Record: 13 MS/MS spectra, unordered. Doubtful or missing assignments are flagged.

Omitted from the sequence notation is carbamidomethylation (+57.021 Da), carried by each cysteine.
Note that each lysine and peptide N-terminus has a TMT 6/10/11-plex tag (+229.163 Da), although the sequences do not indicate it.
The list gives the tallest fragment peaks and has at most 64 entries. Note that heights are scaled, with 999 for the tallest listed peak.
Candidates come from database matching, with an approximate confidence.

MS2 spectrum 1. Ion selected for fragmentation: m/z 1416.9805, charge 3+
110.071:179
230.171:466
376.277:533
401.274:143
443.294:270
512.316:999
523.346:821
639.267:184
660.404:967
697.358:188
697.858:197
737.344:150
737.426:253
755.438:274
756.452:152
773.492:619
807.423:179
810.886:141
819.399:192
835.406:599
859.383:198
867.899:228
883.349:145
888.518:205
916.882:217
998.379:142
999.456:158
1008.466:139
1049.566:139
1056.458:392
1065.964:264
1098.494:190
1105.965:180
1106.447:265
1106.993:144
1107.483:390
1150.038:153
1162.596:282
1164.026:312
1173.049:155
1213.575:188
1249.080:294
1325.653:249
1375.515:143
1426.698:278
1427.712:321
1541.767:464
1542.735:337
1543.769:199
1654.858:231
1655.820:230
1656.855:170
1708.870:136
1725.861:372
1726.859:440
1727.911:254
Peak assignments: -
Best candidate: not identified
Neutral mass: 4247.920 Da

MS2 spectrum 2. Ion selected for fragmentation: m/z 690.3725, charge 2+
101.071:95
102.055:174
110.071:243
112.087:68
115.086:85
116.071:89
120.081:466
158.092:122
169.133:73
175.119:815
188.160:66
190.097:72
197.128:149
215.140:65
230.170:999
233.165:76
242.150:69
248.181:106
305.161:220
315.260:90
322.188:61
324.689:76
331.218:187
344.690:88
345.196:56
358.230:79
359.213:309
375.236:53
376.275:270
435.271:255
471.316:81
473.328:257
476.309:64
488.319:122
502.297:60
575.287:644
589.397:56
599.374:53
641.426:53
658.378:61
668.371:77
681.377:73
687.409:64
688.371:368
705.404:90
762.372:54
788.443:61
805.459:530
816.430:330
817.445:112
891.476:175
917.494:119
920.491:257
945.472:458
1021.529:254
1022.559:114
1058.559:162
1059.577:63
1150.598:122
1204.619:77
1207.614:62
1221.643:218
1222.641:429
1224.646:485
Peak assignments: -
Best candidate: no confident match
Neutral mass: 1378.730 Da

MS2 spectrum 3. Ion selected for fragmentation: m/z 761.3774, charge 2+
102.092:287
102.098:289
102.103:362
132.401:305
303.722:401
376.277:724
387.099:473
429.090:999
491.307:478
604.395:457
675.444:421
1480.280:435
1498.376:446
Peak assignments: -
Best candidate: unassigned
Neutral mass: 1520.740 Da

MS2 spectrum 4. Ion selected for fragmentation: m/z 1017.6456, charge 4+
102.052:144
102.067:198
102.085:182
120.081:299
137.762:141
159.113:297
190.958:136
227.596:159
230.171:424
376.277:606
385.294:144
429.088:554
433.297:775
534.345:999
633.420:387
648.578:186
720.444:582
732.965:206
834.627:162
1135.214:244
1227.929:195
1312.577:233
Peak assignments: -
Best candidate: none found
Neutral mass: 4066.553 Da

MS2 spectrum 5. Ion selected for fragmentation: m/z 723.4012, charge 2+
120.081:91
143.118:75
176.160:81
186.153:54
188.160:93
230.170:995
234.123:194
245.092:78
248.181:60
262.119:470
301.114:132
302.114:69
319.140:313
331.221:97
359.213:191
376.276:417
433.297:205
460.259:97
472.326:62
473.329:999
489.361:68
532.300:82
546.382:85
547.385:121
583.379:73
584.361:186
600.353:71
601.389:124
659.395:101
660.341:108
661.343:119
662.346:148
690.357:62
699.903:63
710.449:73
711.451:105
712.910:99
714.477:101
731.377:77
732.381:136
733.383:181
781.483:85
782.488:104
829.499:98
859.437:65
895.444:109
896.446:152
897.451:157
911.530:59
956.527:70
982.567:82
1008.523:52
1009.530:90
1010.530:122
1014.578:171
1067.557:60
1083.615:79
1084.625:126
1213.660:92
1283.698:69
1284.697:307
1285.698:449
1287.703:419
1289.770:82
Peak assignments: -
Best candidate: no reliable match
Neutral mass: 1444.788 Da

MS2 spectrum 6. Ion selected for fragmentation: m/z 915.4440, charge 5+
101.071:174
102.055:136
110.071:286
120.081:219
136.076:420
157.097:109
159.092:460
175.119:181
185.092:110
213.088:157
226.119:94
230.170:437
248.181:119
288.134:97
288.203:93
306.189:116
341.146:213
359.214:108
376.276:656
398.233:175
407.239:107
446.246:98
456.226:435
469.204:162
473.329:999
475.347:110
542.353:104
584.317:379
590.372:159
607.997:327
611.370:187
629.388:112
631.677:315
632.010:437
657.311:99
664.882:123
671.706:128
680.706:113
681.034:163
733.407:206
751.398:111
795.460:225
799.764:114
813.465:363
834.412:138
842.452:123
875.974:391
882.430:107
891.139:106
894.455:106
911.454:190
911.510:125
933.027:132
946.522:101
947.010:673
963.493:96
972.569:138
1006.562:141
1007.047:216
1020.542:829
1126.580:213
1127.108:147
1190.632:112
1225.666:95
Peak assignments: -
Best candidate: none found
Neutral mass: 4572.184 Da

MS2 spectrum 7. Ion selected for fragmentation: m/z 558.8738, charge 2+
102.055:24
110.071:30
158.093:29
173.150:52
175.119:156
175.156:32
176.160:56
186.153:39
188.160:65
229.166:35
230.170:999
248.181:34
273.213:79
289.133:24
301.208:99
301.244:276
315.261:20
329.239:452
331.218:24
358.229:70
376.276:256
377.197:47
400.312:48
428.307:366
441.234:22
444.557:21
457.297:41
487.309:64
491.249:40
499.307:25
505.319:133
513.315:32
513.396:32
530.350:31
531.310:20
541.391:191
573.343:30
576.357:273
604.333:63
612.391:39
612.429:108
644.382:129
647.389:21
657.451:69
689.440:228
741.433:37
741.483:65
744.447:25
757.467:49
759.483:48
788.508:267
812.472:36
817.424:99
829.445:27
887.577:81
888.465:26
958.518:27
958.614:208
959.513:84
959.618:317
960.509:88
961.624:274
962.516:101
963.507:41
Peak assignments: -
Best candidate: unidentified
Neutral mass: 1115.733 Da

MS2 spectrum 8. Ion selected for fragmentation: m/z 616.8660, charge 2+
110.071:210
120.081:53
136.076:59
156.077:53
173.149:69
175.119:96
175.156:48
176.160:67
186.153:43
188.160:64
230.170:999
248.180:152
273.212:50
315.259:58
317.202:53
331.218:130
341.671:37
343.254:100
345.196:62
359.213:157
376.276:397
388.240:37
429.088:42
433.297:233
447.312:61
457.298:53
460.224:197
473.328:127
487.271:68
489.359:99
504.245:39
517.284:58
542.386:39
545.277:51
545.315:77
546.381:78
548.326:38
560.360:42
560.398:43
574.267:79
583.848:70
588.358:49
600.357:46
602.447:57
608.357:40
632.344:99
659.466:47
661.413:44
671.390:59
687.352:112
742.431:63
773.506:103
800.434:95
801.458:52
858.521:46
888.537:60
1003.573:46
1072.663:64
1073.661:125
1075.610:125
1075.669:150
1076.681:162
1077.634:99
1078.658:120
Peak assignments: 230.170 intact tag | 317.202 a1 | 345.196 b1 | 376.276 y1 | 447.312 y2 | 545.315 y3-NH3 | 600.357 b4 | 608.357 p-NH3^2 | 671.390 b5 | 888.537 y7
Best candidate: DLAAADAK
Estimated confidence: 0.70
Neutral mass: 1231.717 Da

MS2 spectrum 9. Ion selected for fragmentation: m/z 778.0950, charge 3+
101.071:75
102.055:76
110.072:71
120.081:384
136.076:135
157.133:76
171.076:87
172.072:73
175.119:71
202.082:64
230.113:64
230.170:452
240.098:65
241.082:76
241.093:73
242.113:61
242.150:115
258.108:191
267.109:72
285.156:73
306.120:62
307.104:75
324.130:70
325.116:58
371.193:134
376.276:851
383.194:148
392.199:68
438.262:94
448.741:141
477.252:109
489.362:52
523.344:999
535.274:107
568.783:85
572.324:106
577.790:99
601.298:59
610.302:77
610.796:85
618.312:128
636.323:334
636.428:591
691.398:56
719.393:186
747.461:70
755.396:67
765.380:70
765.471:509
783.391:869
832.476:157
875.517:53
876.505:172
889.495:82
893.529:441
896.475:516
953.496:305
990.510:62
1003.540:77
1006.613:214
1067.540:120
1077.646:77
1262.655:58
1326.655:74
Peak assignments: -
Best candidate: none found
Neutral mass: 2331.263 Da

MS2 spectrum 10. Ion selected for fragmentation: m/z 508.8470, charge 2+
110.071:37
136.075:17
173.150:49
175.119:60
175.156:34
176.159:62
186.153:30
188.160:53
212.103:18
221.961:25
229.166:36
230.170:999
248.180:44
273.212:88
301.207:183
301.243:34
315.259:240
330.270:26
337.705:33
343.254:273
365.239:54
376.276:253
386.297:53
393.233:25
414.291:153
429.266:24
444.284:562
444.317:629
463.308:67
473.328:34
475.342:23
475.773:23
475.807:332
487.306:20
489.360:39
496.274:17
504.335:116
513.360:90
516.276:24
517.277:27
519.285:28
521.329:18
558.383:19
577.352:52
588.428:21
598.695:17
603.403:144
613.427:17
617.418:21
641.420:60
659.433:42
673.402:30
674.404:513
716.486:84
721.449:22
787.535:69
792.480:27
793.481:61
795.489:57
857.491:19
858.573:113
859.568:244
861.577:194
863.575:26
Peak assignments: -
Best candidate: no confident match
Neutral mass: 1015.679 Da

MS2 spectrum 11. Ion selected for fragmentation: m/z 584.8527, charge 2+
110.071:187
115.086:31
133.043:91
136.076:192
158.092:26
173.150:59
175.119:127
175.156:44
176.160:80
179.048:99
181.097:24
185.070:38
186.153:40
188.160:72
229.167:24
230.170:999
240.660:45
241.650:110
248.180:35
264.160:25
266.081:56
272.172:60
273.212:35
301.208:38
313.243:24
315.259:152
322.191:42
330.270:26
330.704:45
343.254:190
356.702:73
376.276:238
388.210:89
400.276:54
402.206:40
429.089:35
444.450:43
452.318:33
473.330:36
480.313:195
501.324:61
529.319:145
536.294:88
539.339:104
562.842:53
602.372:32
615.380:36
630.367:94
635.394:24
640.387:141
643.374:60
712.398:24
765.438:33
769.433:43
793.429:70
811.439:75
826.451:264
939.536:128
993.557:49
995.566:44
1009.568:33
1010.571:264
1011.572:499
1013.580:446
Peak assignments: -
Best candidate: no peptide assigned
Neutral mass: 1167.691 Da

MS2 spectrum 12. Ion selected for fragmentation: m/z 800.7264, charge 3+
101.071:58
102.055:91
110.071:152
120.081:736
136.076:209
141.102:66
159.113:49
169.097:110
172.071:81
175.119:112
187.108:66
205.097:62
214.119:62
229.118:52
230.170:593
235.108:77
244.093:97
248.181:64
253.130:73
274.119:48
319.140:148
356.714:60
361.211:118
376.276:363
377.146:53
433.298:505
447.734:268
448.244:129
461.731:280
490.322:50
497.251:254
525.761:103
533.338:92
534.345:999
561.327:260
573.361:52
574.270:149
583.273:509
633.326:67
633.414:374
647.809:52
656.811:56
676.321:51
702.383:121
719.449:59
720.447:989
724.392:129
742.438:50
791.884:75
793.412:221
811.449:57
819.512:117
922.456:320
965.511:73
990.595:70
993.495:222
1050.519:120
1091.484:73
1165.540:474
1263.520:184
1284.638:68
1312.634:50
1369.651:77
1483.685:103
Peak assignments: -
Best candidate: no peptide assigned
Neutral mass: 2399.157 Da

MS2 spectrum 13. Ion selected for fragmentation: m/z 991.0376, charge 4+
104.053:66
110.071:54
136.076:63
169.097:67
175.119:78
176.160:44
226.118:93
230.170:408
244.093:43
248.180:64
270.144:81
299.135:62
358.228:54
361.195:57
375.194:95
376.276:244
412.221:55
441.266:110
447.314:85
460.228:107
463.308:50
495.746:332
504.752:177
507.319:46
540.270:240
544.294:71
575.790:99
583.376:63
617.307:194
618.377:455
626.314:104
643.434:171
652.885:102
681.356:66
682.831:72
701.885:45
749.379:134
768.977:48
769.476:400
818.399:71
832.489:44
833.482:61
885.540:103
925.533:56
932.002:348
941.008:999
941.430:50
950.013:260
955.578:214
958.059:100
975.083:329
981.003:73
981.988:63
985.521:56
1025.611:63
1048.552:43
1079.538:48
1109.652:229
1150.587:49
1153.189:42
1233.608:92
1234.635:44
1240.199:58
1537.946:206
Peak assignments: -
Best candidate: unassigned
Neutral mass: 3960.121 Da

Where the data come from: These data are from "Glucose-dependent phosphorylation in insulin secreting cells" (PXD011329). The biological material was derived from Rattus norvegicus. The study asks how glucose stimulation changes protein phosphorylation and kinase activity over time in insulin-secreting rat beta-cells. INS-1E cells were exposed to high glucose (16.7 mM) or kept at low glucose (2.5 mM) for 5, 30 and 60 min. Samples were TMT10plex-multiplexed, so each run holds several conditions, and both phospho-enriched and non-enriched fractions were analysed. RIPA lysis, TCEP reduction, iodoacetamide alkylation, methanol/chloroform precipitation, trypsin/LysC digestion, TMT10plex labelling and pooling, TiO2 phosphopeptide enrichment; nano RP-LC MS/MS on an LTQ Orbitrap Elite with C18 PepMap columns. Digested with trypsin. Spectra were acquired on LTQ Orbitrap Elite.